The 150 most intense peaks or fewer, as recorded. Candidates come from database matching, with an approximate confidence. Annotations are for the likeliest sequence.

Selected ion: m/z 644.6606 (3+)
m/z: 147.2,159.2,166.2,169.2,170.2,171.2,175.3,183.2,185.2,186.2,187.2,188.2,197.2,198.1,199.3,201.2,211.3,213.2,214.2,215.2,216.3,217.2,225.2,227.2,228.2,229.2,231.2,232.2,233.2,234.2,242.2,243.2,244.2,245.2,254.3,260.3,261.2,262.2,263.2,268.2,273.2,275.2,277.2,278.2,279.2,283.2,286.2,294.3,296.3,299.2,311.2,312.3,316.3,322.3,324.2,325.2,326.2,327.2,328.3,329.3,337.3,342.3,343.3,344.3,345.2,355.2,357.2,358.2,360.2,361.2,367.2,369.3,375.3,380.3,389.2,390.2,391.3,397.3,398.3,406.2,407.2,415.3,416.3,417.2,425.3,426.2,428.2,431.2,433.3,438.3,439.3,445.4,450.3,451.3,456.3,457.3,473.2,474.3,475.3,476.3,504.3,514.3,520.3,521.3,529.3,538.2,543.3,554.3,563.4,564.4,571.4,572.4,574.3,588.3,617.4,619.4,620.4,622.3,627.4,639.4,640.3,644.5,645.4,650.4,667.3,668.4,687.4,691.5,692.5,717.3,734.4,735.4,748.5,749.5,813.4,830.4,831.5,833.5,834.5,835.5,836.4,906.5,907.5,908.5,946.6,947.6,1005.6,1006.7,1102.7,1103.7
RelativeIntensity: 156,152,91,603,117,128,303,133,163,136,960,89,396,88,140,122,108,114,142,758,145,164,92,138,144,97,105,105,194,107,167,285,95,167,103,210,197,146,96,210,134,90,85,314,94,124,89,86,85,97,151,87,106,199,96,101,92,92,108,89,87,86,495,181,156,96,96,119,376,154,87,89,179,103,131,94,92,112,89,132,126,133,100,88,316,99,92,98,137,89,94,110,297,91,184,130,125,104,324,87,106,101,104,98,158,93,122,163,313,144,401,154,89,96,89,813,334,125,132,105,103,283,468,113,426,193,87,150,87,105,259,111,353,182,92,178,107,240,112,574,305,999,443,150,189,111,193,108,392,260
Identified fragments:
175.3,y_1 +R
322.3,y_2 +F
450.3,y_3 +Q
563.4,y_4 +L
691.5,y_5 +Q
748.5,y_6 +G
835.5,y_7 +S
906.5,y_8 +A
1005.6,y_9 +V
1102.7,y_10 +P
243.2,b_2 +LE
406.2,b_3 +Y
520.3,b_4 +N
667.3,b_5 +F
830.4,b_6 +Y
433.3,y_3-NH3
225.2,b_2-H2O
650.4,b_5-NH3
813.4,b_6-NH3
215.2,a_2
451.3,y_3 isotope
564.4,y_4 isotope
668.4,b_5 isotope
692.5,y_5 isotope
749.5,y_6 isotope
831.5,b_6 isotope
836.4,y_7 isotope
907.5,y_8 isotope
1006.7,y_9 isotope
1103.7,y_10 isotope
Sequence: LEYNFYPVASGQLQFR (99%)
Modifications: none | Calculated mass: 1930.9577 Da | Explained intensity: 30% | Cleavages seen: 14 of 15 | Protein match: Uncharacterized protein LOC412543 isoform X1 (412543, A0A7M7R7L3) | Location: 11-26 | Species: Apis mellifera | Neutral mass: 1930.960 Da

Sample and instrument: Organism: Apis mellifera. Conditions of this sample: material: hemocytes; extract: cell-surface tryptic shaving peptides. Digestion: trypsin. Fragmentation was carried out by HCD, with Orbitrap Exploris 240 as the instrument. Fragment tolerance: 0.5 m/z.